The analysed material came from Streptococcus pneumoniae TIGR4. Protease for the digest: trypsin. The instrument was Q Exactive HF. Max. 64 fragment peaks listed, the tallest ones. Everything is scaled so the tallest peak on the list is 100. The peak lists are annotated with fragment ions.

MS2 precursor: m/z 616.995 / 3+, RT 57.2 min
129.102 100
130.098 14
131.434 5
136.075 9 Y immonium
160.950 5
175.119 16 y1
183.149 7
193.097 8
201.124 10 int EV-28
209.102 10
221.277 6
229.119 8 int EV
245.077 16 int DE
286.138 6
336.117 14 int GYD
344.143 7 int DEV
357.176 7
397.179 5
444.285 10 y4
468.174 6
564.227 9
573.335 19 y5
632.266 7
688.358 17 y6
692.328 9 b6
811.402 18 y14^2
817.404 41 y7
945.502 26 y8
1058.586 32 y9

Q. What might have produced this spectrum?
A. VKGYDEVLKEDEAVVR, probability 98%

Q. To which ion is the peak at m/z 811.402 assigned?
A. mz=811.402; ion=y14^2; description=the last 14 residues (GYDEVLKEDEAVVR), charge 2+

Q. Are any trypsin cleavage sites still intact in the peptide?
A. 2 missed, following K2 and K9.